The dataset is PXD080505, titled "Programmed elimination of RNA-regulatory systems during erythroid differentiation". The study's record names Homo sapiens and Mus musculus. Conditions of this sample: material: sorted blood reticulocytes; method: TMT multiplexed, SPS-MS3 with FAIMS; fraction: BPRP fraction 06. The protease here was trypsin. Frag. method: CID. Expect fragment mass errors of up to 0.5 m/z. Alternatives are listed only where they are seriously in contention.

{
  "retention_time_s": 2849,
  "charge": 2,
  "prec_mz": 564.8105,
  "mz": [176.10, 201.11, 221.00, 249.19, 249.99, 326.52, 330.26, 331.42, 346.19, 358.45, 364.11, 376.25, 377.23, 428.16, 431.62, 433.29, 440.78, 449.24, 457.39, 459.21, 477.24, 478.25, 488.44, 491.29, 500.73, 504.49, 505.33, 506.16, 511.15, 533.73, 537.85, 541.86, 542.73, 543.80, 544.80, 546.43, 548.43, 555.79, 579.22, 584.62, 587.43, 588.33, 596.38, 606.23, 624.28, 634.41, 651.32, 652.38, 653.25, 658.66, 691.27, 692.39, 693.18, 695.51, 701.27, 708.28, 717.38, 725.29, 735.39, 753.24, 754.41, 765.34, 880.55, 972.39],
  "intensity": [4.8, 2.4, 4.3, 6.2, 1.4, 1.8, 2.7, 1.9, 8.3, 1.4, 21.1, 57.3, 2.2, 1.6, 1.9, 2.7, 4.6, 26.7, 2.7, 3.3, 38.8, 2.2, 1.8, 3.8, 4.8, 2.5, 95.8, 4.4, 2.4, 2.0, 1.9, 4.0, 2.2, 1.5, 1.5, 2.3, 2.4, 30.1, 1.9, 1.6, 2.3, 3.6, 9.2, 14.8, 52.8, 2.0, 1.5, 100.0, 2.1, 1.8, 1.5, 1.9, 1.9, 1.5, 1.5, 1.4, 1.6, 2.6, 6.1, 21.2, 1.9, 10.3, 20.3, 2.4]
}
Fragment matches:
y1	376.25
y2	505.33
y3	652.38
y4	765.34
y5	880.55
y5 2+	440.78
y6 2+	491.29
b2	249.19
b3	364.11
b4	477.24
b5	624.28
b6	753.24
y3-H2O	634.41
b3-H2O	346.19
b4-H2O	459.21
b5-H2O	606.23
b6-H2O	735.39
a4	449.24
a5	596.38
a6	725.29
precursor-H2O 2+	555.79
y1 isotope	377.23
b4 isotope	478.25
y2 isotope	506.16
y3 isotope	653.25
b6 isotope	754.41
ID: FTDLFEK[TMT6plex]
ID confidence: firm
Alternative assignments: -
Modified residues: a TMT 6/10/11-plex tag on K7
Chemical formula: C51[13C]4H82N9[15N]O15
Monoisotopic mass: 1127.6066 Da
Error: -0.1 ppm
Share of listed intensity explained: 87%
Measured neutral mass: 1127.606 Da
Residues whose order the peaks leave open: none